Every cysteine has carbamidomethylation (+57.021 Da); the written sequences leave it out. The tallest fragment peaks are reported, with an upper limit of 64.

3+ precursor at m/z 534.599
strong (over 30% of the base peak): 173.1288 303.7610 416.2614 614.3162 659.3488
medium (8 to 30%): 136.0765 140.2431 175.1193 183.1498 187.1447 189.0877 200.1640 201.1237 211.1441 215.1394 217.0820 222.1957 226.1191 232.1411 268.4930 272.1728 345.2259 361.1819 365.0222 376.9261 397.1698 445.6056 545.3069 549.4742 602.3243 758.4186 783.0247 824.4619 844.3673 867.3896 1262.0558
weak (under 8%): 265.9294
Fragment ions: y1 at 175.12, y2 at 232.14, y3 at 345.23, y4 at 416.26, y5 at 545.31, y6 at 602.32, y7 at 659.35, y8 at 758.42, b7 at 844.37, b2-H2O at 226.12
Suggested sequence: DKVNEEEVGGEALGR (confidence 0.99)
Formula: C65H108N20O27
Backbone bonds with an ion: 8 of 14
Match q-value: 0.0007
Protein: Hemoglobin subunit beta (HBB, P02062)
Measured neutral mass: 1600.775 Da
Cleavage: one end was not made by the enzyme

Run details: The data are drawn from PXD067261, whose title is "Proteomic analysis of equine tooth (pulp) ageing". organism=Equus caballus. Label-free proteomics of horse cheek tooth dental pulp to characterise protein changes with ageing and dental disease. Teeth came from mature adult, old healthy and diseased (apical infection) horses, with old healthy teeth as age-matched controls for disease. The sample: material: dental pulp of cheek tooth; extract: guanidine hydrochloride extract. For digestion, trypsin was used. The peptides were measured on Q Exactive HF.